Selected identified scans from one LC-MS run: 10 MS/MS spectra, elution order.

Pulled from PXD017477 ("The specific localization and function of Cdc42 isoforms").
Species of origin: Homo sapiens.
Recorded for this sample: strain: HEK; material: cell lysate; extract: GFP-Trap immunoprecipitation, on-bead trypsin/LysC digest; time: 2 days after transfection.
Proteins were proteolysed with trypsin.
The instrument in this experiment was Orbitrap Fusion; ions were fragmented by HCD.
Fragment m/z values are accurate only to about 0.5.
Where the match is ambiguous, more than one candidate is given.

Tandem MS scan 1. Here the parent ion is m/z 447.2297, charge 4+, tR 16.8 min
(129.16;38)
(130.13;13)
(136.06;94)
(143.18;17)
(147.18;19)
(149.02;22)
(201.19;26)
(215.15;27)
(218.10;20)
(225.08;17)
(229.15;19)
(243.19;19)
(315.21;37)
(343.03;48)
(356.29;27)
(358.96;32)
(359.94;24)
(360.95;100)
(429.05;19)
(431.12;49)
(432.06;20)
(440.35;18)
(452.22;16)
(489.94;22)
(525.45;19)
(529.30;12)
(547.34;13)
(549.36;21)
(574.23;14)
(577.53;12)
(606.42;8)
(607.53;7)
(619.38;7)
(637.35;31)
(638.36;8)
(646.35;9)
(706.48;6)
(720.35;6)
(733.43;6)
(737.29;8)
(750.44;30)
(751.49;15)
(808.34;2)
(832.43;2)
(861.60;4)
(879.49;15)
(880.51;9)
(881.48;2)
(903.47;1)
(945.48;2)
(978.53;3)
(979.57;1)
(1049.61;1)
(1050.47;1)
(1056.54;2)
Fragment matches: y1 at 147.18 | y2 at 218.10 | y3 at 315.21 | y4 at 452.22 | y6 at 637.35 | y7 at 750.44 | y8 at 879.49 | y8++ at 440.35 | y9 at 978.53 | y9++ at 489.94 | y10 at 1049.61 | y10++ at 525.45 | b2 at 243.19 | b5 at 574.23 | b6 at 737.29 | b7 at 808.34 | b15+++ at 547.34 | y1-H2O at 129.16 | y2-NH3 at 201.19 | y6-H2O at 619.38 | y7-NH3 at 733.43 | y13-H2O++ at 706.48 | b2-H2O at 225.08 | b6-NH3 at 720.35 | a2 at 215.15 | imm. Y at 136.06 | y6 iso1 at 638.36 | y7 iso1 at 751.49 | y8 iso1 at 880.51 | y9 iso1 at 979.57
Candidates:
1. LENCNYAVELGKHPAK (confidence 0.90)
Neutral mass: 1784.890 Da

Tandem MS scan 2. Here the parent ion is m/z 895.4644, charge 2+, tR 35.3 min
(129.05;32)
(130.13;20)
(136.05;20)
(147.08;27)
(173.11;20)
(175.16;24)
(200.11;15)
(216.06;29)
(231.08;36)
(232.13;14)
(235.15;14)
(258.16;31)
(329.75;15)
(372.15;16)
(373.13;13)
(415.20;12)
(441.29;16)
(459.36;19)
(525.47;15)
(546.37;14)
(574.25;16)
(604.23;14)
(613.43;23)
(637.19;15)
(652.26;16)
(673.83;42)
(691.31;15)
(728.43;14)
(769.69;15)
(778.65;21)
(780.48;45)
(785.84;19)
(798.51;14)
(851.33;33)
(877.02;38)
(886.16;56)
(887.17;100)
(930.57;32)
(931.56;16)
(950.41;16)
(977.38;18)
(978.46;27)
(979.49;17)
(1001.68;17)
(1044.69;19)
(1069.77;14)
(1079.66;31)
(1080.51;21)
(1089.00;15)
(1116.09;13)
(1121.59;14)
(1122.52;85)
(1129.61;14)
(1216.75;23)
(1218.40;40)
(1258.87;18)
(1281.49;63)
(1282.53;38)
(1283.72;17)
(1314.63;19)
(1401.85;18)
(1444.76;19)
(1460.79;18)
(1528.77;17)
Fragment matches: y1 at 147.08 | y4 at 459.36 | y8 at 930.57 | y9 at 1001.68 | y10 at 1129.61 | y11 at 1216.75 | y12++ at 673.83 | y13 at 1460.79 | y14++ at 780.48 | b2 at 231.08 | b5 at 574.25 | b11 at 1218.40 | b13 at 1444.76 | y1-H2O at 129.05 | y2-NH3 at 258.16 | y4-H2O at 441.29 | b12-NH3 at 1314.63 | parent-H2O++ at 886.16 | y8 iso1 at 931.56
Candidates:
1. TEVDESQATKEILAQK (confidence 0.99)
Share of listed intensity explained: 33%; Neutral mass: 1788.914 Da; Stretches of unproven order: T1-E2, T9-E11, A14-Q15

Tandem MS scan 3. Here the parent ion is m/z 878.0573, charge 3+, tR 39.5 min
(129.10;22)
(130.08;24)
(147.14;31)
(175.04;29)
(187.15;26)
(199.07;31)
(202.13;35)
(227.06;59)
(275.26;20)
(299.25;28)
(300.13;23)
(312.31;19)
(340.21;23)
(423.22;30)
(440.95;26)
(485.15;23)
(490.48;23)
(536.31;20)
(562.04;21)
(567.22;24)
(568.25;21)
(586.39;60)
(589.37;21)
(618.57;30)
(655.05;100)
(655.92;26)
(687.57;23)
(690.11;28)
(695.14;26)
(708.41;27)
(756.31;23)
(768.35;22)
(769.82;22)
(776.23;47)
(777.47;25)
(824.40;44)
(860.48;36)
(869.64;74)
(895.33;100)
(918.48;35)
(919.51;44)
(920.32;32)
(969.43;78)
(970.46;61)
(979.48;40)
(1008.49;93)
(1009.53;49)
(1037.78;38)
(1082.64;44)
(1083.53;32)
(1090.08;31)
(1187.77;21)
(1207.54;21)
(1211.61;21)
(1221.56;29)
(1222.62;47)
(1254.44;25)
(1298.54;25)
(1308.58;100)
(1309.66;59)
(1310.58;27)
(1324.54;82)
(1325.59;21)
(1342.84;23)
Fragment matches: y1 at 147.14 | y2 at 275.26 | y4 at 536.31 | y6 at 768.35 | y8 at 969.43 | y8++ at 485.15 | y9 at 1082.64 | y10 at 1211.61 | y11 at 1308.58 | y11++ at 655.05 | y13++ at 756.31 | y15++ at 869.64 | b2 at 202.13 | b5 at 567.22 | b7 at 824.40 | b8 at 895.33 | b9 at 1008.49 | b10++ at 562.04 | b12 at 1324.54 | b14++ at 776.23 | y1-H2O at 129.10 | y1-NH3 at 130.08 | y21-NH3++ or y21-H2O++ at 1207.54 | y8 iso1 at 970.46 | b9 iso1 at 1009.53 | y9 iso1 at 1083.53 | y11 iso1 at 1309.66 | b12 iso1 at 1325.59
Candidates:
1. NSVHEQEAINSDPELSNCENFQK (confidence 0.90)
Neutral mass: 2631.150 Da

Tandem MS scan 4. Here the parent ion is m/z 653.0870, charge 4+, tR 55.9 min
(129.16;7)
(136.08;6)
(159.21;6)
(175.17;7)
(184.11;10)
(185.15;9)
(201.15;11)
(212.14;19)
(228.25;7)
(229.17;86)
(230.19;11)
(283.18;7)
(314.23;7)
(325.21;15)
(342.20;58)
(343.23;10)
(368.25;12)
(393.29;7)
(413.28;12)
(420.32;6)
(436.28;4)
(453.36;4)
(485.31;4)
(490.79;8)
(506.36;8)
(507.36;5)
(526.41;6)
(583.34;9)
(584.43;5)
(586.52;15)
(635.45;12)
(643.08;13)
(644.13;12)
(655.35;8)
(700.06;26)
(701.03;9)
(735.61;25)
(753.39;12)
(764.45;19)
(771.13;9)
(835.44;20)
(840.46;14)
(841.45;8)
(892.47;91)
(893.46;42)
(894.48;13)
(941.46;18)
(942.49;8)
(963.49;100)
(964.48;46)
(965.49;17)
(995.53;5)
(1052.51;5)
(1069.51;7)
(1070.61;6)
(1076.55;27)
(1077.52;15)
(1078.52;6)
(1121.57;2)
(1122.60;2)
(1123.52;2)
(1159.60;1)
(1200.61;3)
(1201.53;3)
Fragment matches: y4 at 420.32 | y5 at 583.34 | y7 at 753.39 | y8 at 840.46 | y9 at 941.46 | y10 at 1069.51 | b3++ at 201.15 | b10++ at 586.52 | b11++ at 643.08 | b12++ at 700.06 | b13++ at 735.61 | b13+++ at 490.79 | b14++ at 771.13 | y1-H2O at 129.16 | y10-NH3 at 1052.51 | y11-H2O at 1122.60 | imm. Y at 136.08 | y8 iso1 at 841.45 | y9 iso1 at 942.49 | y10 iso1 at 1070.61 | y11-H2O iso1 at 1123.52
Candidates:
1. ERDKVLTAEELNAAQTSVAYGCIK (confidence 0.90)
Neutral mass: 2608.319 Da

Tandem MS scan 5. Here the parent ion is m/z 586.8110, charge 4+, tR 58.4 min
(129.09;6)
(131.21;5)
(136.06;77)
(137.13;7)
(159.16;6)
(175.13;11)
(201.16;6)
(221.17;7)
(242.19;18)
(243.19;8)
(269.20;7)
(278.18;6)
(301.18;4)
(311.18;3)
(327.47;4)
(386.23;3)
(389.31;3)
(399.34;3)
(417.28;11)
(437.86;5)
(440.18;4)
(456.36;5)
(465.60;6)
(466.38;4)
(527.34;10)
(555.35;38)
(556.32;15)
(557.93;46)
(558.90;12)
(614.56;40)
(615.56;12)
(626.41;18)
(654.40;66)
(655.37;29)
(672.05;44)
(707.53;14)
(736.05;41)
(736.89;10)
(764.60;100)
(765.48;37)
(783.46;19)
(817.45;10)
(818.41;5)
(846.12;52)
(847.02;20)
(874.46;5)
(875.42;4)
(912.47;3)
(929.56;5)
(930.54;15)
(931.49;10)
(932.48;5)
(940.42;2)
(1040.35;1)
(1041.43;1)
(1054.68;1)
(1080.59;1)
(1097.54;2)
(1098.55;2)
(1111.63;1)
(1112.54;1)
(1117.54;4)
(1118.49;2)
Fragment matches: y1 at 175.13 | y3 at 417.28 | y7 at 929.56 | y9++ at 557.93 | y10++ at 614.56 | y11++ at 672.05 | y12++ at 707.53 | y13++ at 736.05 | y14++ at 764.60 | y15++ at 846.12 | b4 at 456.36 | b5 at 555.35 | b5++ at 278.18 | b6 at 654.40 | b7 at 817.45 | b8 at 874.46 | b8++ at 437.86 | b11 at 1117.54 | y3-H2O at 399.34 | y6-H2O at 783.46 | y7-NH3 at 912.47 | y9-NH3 at 1097.54 | a5 at 527.34 | a6 at 626.41 | imm. Y at 136.06 | b5 iso1 at 556.32 | b6 iso1 at 655.37 | b7 iso1 at 818.41 | b8 iso1 at 875.42 | y9-NH3 iso1 at 1098.55 | b11 iso1 at 1118.49
Candidates:
1. VRPCVVYGGADIGQQIRDLER (confidence 0.90)
Neutral mass: 2343.215 Da

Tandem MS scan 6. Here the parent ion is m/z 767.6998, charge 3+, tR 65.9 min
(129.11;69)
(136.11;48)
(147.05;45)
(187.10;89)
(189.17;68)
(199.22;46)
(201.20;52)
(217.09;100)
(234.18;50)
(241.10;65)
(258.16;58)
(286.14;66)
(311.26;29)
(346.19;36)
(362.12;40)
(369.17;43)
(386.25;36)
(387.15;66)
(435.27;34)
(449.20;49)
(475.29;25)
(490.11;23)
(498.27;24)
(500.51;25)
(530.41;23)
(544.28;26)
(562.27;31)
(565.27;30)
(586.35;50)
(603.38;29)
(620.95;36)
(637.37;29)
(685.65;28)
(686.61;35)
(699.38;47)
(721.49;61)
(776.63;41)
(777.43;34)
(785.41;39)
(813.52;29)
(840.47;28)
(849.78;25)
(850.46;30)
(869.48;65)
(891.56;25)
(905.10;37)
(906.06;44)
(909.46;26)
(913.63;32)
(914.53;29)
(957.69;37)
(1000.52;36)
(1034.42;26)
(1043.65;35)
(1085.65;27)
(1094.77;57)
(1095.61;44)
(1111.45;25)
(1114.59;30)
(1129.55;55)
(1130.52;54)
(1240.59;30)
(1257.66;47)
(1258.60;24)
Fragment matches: y1 at 147.05 | y2 at 234.18 | y3 at 362.12 | y4 at 449.20 | y5 at 562.27 | y6 at 699.38 | y8 at 869.48 | y8++ at 435.27 | y9 at 1000.52 | y10 at 1129.55 | y10++ at 565.27 | y11 at 1257.66 | y12++ at 685.65 | y13++ at 721.49 | y14++ at 785.41 | y15++ at 849.78 | y19++ at 1094.77 | b2 at 217.09 | b3 at 346.19 | b5 at 603.38 | y1-H2O at 129.11 | y5-H2O at 544.28 | y19-H2O++ at 1085.65 | a2 at 189.17 | b4 or y13-H2O+++ at 475.29 | y11 iso1 at 1258.60
Candidates:
1. ICEEQEQALQEMGLHLSQSK (confidence 0.90)
Neutral mass: 2300.078 Da

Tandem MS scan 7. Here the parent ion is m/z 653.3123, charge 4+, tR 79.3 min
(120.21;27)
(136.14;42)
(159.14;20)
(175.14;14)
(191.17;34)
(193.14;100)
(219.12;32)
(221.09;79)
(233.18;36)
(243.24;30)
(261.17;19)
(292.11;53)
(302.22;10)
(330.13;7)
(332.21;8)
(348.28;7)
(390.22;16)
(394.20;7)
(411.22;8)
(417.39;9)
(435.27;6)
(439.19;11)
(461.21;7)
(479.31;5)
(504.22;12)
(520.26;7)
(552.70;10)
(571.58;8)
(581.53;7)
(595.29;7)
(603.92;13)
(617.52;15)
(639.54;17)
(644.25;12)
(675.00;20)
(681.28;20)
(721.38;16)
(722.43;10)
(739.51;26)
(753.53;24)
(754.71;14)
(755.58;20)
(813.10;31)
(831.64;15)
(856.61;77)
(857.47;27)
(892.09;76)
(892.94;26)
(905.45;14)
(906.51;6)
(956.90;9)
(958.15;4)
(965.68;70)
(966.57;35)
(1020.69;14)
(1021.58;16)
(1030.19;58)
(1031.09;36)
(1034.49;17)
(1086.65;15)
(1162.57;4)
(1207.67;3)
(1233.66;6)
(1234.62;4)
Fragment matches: y1 at 175.14 | y3 at 417.39 | y4 at 520.26 | y6 at 721.38 | y8 at 905.45 | y9 at 1034.49 | y10 at 1162.57 | y11 at 1233.66 | y11++ at 617.52 | y12++ at 675.00 | y13++ at 739.51 | y14++ at 813.10 | y15++ at 856.61 | y15+++ at 571.58 | y16++ at 892.09 | y16+++ at 595.29 | y17++ at 965.68 | y17+++ at 644.25 | y18++ at 1030.19 | y19++ at 1086.65 | b2 at 221.09 | b3 at 292.11 | b4 at 439.19 | b6 at 681.28 | a2 at 193.14 | a4 at 411.22 | imm. F at 120.21 | imm. Y at 136.14 | y8 iso1 at 906.51 | y11 iso1 at 1234.62
Candidates:
1. GYAFIEFASFEDAKEALNSCNKR (confidence 0.90)
Neutral mass: 2609.220 Da

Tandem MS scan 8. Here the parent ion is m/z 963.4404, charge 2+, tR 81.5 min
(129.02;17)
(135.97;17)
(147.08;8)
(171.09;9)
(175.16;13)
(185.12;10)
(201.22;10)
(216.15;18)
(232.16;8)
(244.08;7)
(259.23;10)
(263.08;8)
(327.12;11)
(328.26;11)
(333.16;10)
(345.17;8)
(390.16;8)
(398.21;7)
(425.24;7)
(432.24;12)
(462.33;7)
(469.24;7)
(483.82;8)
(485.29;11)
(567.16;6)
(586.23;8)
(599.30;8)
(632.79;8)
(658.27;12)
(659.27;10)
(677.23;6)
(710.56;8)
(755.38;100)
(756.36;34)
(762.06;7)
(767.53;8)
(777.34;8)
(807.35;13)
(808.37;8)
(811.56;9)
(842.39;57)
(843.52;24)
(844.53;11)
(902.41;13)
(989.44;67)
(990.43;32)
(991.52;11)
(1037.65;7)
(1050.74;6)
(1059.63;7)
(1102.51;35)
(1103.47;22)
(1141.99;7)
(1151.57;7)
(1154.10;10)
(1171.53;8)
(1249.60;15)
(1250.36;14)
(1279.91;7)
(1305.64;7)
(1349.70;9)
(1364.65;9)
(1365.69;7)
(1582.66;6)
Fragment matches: y1 at 175.16 | y2 at 232.16 | y3 at 333.16 | y4 at 432.24 | y6 at 658.27 | y7 at 755.38 | y8 at 842.39 | y9 at 989.44 | y10 at 1102.51 | y11 at 1249.60 | y12 at 1364.65 | b2 at 216.15 | b3 at 345.17 | b6 at 677.23 | b10 at 1171.53 | b3-H2O at 327.12 | b7-NH3 at 807.35 | y7 iso1 at 756.36 | b7-NH3 iso1 at 808.37 | y8 iso1 at 843.52 | y9 iso1 at 990.43 | y10 iso1 at 1103.47
Candidates:
1. NTENCDFLFSPPEVTGR (confidence 0.90)
Neutral mass: 1924.866 Da

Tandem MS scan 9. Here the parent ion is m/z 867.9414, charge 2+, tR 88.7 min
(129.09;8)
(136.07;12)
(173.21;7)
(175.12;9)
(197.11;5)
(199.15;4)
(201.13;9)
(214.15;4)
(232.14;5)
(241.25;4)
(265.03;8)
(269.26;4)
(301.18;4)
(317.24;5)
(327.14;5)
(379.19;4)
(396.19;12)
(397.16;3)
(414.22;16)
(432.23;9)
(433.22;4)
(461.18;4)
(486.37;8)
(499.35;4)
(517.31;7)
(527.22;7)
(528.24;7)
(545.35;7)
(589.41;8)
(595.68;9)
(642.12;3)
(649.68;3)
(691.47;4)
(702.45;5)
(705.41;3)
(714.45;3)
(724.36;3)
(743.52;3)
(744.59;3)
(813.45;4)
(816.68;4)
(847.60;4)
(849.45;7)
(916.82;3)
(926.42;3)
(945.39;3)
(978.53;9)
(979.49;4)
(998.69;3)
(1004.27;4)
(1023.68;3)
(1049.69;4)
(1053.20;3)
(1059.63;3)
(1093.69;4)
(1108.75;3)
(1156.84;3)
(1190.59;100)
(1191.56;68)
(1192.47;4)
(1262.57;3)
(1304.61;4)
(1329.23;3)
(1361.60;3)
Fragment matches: y1 at 175.12 | y4 at 486.37 | y5 at 589.41 | y6 at 702.45 | y7 at 849.45 | y8 at 978.53 | y9 at 1093.69 | y10 at 1190.59 | y10++ at 595.68 | y13++ at 724.36 | b2 at 201.13 | b5 at 432.23 | b6 at 545.35 | b5-H2O at 414.22 | b6-H2O at 527.22 | a2 at 173.21 | a6 at 517.31 | b5 iso1 at 433.22 | y8 iso1 at 979.49 | y10 iso1 at 1191.56
Candidates:
1. SLSSGIPDEFICPITR (confidence 0.90)
Neutral mass: 1733.868 Da

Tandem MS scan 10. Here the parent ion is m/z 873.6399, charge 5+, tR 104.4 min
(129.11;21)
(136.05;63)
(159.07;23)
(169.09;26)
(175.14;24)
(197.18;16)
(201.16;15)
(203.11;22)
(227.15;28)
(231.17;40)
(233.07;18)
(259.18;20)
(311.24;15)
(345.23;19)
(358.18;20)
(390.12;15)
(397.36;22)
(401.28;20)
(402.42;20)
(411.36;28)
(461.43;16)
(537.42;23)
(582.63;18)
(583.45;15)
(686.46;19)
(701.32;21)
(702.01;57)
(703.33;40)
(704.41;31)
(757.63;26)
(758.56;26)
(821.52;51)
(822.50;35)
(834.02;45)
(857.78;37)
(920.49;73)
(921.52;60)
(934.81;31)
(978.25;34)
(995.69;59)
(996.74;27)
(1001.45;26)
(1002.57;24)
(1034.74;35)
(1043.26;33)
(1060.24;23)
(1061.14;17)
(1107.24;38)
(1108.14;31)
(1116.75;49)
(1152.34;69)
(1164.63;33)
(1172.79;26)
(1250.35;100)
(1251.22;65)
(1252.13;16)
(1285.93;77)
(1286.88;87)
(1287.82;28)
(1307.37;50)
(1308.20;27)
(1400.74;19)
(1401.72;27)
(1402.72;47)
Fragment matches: y1 at 175.14 | y3 at 401.28 | y3++ at 201.16 | y6 at 686.46 | y17++ at 995.69 | y18++ at 1060.24 | y19++ at 1116.75 | y20++ at 1152.34 | y22++ at 1250.35 | y22+++ at 834.02 | y23++ at 1307.37 | y27+++ at 1034.74 | b2++ at 129.11 | b5 at 703.33 | b8 at 1001.45 | b9 at 1164.63 | imm. Y at 136.05 | imm. W at 159.07
Candidates:
1. KQLWFPSNYVEEMVNPVALEPEREHLDENSPLGDLLR (confidence 0.90)
Share of listed intensity explained: 33%; Neutral mass: 4363.163 Da; Stretches of unproven order: K1-Q2, L3-F5, P6-N8, E11-V14, P16-V17, P21-P31, L32-D34